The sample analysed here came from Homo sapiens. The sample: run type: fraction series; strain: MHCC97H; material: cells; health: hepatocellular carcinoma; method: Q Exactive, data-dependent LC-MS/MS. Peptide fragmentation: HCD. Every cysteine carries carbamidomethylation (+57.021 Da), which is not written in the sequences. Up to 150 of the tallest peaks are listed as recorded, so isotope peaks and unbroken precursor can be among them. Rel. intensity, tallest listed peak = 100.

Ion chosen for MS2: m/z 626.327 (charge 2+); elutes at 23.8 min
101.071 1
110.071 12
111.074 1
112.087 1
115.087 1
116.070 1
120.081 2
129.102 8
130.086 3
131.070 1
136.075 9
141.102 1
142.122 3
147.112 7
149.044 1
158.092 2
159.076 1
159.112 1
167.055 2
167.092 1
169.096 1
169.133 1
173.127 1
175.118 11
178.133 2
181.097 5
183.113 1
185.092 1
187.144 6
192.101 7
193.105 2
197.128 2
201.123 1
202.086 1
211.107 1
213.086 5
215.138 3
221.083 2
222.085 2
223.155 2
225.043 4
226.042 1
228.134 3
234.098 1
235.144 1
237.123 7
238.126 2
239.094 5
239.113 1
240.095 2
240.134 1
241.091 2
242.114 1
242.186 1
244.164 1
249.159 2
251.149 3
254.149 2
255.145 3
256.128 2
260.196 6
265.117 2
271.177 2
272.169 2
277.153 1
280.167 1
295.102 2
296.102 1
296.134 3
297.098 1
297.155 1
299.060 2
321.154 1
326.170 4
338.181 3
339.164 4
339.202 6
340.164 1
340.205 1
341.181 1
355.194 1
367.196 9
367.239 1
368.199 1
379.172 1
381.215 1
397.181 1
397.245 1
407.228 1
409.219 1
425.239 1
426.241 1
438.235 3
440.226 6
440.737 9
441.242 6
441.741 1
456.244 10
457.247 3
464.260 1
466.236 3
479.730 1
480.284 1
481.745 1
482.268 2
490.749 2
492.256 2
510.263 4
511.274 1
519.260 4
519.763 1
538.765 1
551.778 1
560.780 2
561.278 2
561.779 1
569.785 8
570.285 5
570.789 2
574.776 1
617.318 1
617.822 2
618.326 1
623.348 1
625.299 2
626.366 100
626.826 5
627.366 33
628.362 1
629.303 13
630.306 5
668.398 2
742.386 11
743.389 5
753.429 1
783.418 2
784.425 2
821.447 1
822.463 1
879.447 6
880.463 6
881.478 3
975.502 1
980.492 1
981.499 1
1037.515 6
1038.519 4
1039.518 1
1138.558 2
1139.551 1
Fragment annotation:
101.071: imm. Q
110.071: imm. H
111.074: imm. H isotope
112.087: imm. R-NH3
136.075: imm. Y
158.092: y(1)-NH3
159.076: int TG
175.118: y(1)
187.144: a(2)
197.128: b(2)-H2O
215.138: b(2)
223.155: int HL-CO
239.113: int TH
244.164: a(3)
249.159: int LY-CO
251.149: int HL
254.149: b(3)-H2O
277.153: int LY
296.134: int GTH
321.154: y(2)-NH3
338.181: y(2)
355.194: b(4)-H2O
397.181: int TGTH
409.219: int GTHL
440.226: y(6)++
466.236: y(3)
481.745: y(7)-H2O++
482.268: a(5)
490.749: y(7)++
492.256: b(5)-H2O
510.263: b(5)
519.260: y(8)++
519.763: y(8)++ isotope
560.780: y(9)-H2O++
561.278: y(9)-H2O++ isotope
561.779: y(9)-H2O++ 2nd isotope
569.785: y(9)++
570.285: y(9)++ isotope
570.789: y(9)++ 2nd isotope
617.318: precursor-H2O++
623.348: b(6)
629.303: y(4)
630.306: y(4) isotope
742.386: y(5)
743.389: y(5) isotope
879.447: y(6)
980.492: y(7)
981.499: y(7) isotope
1037.515: y(8)
1038.519: y(8) isotope
1039.518: y(8) 2nd isotope
1138.558: y(9)
Shortlist:
* ITGTHLYQYR (99%)
Neutral mass: 1250.639 Da
Order taken from the database: none